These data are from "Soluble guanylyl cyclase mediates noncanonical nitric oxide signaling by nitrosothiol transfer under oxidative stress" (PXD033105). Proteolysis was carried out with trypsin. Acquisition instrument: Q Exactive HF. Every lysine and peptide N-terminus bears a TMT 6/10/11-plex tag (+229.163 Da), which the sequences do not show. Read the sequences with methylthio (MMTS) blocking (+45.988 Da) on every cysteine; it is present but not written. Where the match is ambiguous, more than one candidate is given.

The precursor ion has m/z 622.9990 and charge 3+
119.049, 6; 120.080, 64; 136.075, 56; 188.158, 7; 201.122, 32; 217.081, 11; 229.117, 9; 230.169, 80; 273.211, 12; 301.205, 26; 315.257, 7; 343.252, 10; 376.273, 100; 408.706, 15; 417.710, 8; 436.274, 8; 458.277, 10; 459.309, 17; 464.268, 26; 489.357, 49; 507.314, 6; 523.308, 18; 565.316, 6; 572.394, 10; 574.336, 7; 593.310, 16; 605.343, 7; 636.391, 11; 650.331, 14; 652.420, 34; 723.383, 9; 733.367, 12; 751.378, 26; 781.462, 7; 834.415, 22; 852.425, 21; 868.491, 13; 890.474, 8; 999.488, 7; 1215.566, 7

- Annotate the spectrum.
  y1: 376.273
y2: 489.357
y3: 652.420
y4: 781.462
y5: 868.491
b1: 301.205
b2: 464.268
b3: 593.310
b4: 650.331
b5: 751.378
b6: 852.425
b7: 999.488
b9: 1215.566
b5-H2O: 733.367
b6-H2O: 834.415
a1: 273.211
a2: 436.274
a3: 565.316
a5: 723.383
internal SE: 217.081
imm. F: 120.080
imm. Y: 136.075
intact tag: 230.169

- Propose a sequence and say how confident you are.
  AYEGTTFSEYLK
Estimated probability: 99%
Other candidates: none close

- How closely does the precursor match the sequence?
  From the calculated m/z, 623.0012, an error of -3.5 ppm follows.

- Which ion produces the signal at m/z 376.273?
  It is y1 at m/z 376.273: the last residue (K), charge 1+.

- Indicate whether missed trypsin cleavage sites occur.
  No.